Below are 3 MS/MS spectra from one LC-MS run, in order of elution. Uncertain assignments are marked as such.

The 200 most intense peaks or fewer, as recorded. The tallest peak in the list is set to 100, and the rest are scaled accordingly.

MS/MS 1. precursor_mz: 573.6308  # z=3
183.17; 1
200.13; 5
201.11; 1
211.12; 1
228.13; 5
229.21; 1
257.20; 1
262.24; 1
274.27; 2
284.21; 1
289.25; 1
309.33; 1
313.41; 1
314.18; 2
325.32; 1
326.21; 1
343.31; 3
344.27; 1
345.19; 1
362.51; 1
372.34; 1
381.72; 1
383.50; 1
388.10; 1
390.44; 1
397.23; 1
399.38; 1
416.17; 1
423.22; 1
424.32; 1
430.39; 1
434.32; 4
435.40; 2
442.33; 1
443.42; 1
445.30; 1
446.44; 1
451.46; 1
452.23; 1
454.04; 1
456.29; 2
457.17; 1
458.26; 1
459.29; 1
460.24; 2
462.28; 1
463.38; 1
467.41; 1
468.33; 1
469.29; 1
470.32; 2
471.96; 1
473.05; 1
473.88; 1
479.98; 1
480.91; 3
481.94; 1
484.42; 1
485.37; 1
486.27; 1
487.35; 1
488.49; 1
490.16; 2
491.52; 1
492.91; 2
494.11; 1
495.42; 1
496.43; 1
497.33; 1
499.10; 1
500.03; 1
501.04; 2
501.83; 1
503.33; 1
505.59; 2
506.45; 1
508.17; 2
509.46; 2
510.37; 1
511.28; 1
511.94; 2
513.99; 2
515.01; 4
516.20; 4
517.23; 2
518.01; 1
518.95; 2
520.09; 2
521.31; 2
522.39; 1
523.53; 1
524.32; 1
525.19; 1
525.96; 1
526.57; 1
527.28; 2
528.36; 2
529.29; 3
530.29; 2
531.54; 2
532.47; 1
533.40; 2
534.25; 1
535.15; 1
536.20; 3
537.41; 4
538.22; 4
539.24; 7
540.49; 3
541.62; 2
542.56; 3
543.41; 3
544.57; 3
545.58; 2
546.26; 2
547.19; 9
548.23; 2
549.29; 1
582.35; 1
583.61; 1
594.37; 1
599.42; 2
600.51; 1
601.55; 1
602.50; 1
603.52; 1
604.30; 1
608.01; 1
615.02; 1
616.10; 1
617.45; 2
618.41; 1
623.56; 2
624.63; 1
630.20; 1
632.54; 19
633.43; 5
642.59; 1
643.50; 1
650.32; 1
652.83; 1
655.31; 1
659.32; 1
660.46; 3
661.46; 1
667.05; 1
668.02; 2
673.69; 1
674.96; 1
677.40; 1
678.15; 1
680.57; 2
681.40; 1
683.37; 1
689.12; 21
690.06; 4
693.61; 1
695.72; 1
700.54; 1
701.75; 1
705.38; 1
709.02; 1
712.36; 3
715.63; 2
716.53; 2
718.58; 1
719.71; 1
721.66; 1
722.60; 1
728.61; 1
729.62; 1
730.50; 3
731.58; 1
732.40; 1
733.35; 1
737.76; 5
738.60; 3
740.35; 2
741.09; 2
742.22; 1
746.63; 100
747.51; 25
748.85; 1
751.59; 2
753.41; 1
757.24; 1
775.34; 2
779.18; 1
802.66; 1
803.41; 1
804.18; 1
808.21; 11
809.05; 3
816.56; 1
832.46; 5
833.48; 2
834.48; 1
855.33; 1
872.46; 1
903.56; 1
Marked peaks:
632.54  y10^2+
689.12  y11^2+
746.63  y12^2+
228.13  b2
470.32  b8^2+
200.13  a2
Peptide call: NLDIERPTYTNLNR
Confidence: fairly confident
PTMs: none; Elemental formula: C73H119N23O25; Intensity explained: 32%

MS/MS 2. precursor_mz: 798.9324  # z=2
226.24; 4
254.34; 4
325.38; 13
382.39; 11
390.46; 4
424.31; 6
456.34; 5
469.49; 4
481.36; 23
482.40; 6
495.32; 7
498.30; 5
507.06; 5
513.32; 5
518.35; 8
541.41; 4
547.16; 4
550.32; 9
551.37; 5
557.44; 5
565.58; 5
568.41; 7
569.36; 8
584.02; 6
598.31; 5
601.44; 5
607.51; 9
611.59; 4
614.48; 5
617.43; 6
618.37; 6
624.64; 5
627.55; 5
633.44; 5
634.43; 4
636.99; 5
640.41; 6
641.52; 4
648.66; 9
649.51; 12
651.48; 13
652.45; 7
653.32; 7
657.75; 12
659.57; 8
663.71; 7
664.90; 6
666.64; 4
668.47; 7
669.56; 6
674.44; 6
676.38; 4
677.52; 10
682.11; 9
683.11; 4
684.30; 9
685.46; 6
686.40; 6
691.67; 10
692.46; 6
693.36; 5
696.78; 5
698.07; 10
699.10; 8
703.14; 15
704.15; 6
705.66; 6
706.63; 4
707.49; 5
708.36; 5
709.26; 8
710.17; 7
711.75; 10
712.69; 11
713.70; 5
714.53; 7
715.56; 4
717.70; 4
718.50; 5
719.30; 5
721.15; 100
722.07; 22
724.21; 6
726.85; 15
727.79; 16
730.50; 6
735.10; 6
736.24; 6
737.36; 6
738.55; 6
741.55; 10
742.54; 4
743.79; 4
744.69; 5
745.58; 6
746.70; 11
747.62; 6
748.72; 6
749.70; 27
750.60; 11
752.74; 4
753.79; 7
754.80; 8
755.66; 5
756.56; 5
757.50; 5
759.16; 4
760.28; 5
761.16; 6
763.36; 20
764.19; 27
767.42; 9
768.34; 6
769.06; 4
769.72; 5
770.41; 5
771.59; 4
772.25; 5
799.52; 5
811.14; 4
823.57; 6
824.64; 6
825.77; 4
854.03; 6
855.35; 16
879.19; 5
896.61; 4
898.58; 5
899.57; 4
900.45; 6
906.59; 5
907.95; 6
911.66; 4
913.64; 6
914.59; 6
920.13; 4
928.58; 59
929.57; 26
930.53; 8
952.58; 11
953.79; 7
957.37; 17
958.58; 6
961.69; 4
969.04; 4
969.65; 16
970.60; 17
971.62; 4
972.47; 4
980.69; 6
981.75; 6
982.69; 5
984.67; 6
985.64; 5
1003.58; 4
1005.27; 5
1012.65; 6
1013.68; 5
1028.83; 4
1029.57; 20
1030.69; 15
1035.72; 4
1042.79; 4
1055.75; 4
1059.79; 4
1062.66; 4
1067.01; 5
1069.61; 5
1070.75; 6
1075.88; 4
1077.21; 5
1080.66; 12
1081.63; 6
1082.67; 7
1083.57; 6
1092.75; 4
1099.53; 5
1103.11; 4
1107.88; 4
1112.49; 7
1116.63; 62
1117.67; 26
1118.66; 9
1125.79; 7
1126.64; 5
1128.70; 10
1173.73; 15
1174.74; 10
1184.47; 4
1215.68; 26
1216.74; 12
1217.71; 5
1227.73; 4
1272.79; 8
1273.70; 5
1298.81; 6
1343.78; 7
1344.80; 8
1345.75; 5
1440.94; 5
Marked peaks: none
Peptide call: no peptide assigned

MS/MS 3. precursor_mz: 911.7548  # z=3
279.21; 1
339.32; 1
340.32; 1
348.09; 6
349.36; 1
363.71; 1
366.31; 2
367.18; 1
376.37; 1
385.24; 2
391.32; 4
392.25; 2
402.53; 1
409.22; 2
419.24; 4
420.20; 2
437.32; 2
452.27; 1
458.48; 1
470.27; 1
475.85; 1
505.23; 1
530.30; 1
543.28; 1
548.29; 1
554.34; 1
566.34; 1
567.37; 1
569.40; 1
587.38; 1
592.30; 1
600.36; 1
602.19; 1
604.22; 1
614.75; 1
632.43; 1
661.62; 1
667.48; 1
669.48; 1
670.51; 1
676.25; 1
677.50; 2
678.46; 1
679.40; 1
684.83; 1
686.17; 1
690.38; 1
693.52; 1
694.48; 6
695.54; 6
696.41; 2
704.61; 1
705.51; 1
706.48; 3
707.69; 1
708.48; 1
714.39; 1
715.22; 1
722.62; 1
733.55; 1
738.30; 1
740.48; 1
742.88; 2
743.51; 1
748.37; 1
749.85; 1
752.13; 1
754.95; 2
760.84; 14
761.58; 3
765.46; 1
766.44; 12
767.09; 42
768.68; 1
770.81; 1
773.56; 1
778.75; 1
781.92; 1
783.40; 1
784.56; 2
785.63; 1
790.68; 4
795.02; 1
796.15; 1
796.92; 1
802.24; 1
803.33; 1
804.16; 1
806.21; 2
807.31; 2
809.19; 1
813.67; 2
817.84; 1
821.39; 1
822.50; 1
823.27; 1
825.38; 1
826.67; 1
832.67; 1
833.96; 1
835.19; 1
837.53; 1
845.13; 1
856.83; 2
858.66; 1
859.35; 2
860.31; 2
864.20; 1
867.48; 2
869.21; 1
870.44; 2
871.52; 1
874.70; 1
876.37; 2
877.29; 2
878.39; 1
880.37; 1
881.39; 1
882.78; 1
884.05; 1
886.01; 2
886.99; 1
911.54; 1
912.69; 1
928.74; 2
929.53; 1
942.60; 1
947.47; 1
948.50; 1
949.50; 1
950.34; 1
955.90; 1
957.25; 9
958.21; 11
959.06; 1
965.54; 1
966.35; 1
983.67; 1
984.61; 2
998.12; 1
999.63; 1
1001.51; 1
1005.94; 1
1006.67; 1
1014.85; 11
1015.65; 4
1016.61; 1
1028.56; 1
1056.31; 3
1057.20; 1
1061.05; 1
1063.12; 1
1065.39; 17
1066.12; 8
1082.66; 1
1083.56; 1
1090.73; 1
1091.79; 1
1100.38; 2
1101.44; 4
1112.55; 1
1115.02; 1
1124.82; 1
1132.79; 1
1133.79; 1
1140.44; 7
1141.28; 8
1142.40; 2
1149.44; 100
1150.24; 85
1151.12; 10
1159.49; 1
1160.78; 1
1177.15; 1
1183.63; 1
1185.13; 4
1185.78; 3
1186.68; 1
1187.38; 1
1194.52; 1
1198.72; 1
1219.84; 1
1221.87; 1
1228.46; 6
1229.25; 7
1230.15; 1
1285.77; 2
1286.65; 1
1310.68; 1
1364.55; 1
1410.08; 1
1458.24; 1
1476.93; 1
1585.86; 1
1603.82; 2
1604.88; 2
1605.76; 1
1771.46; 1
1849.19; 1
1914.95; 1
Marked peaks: none
Peptide call: no confident match

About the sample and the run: The origin of the sample is Drosophila melanogaster. Tandem affinity purification (protein G/streptavidin GSTAP tag, TEV cleavage) of dipeptide proteins from fly heads; trypsin digestion; C8 tip cleanup; nanoLC C18 90 min gradient; LTQ Orbitrap Velos top-15 DDA with CID; Mascot search. Conditions of this sample: material: brain (adult neurons); genotype: elavGS-driven polyGR (90-100 repeats) with GSTAP tag; treatment: bait: polyGR; extract: tandem affinity purification (GSTAP). Cleaved with trypsin. Fragment spectra were generated by CID and measured on LTQ Orbitrap Velos. Low-resolution MS/MS; allow 0.5 m/z on fragment masses.